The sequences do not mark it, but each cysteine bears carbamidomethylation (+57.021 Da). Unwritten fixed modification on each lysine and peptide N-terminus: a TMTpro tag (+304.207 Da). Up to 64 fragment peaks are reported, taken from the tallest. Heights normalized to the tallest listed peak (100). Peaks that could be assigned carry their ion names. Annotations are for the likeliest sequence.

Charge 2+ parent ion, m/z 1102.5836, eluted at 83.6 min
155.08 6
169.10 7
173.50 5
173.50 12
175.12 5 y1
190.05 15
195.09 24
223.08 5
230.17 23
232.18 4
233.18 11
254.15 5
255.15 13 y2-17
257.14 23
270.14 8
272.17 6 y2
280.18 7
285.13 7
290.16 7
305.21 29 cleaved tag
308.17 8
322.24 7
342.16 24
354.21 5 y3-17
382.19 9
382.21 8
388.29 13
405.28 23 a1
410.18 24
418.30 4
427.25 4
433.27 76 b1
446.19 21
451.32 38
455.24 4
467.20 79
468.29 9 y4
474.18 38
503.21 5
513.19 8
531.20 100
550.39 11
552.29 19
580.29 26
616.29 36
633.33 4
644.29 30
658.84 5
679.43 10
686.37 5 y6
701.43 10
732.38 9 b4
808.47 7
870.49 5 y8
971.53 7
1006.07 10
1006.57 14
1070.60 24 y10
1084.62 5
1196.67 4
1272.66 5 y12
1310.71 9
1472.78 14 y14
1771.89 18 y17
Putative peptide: QPSDSISDTVALSMPVPR
ID confidence: 0.99
Monoisotopic mass: 2203.1479 Da
Mass error: +2.1 ppm
Intensity explained: 24%
Backbone bonds with an ion: 9 of 17
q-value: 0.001
Residues the ladder does not order: P2-D4, S5-I6, S7-D8, T9-V10, A11-L12, S13-M14, P15-V16

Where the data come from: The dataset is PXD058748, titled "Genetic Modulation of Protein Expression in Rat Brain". The material is from Rattus norvegicus. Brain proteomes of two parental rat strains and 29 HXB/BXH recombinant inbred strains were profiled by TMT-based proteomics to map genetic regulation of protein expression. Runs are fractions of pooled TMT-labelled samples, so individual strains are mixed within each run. Recorded for this sample: material: whole brain. The sample was digested using trypsin. Spectra were recorded on Orbitrap Fusion using HCD fragmentation.